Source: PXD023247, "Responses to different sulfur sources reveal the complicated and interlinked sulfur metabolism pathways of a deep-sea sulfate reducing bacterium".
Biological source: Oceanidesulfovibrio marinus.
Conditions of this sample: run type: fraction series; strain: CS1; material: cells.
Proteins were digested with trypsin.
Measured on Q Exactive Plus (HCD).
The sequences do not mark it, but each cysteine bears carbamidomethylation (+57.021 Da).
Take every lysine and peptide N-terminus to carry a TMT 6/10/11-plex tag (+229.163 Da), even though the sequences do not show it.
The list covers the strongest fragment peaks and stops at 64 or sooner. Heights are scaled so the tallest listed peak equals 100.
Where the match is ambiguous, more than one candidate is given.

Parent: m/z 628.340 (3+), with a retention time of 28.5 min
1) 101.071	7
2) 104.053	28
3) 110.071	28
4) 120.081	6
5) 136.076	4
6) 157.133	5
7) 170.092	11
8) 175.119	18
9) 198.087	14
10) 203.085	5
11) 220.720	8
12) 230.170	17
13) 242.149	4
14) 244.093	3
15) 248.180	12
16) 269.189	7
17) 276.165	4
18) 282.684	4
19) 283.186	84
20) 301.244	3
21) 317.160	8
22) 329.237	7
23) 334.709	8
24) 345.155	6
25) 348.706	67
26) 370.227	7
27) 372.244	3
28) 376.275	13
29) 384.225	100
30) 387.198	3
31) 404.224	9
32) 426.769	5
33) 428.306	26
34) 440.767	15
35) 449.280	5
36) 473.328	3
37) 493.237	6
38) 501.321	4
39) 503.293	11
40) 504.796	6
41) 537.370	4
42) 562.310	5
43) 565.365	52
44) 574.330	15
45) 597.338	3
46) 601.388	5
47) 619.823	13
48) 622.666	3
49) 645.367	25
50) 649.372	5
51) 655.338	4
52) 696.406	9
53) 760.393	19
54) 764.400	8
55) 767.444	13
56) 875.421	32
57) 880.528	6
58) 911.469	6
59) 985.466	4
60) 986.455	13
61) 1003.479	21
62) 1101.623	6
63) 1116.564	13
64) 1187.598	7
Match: VVHMALQDDAAVQTR
Match probability: 0.99
Modifications: only the fixed ones
Formula: C77[13C]4H136N23[15N]O25S
Calculated monoisotopic mass: 1881.9934 Da
Intensity explained: 81%
Bond coverage: 14 of 14
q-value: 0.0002
Source protein: RNA-binding protein KhpB (khpB, A0A6P1ZNG0)
Residues: 183-197
Order not shown by the fragments: none
Peak annotations:
101.071: Q immonium
104.053: M immonium
110.071: H immonium
175.119: y1
203.085: internal MA
230.170: whole tag
242.149: internal LQ
244.093: internal QD
276.165: y2
283.186: b3²⁺
301.244: a1
329.237: b1
348.706: b4²⁺
384.225: b5²⁺
387.198: y3-NH3
404.224: y3
428.306: b2
440.767: b6²⁺
493.237: y9-H2O²⁺
503.293: y4
504.796: b7²⁺
537.370: a3
562.310: b8²⁺
565.365: b3
574.330: y5
619.823: b9²⁺
622.666: p-NH3³⁺
645.367: y6
655.338: b10²⁺
696.406: b4
760.393: y7
767.444: b5
875.421: y8
880.528: b6
985.466: y9-H2O
986.455: y9-NH3
1003.479: y9
1116.564: y10
1187.598: y11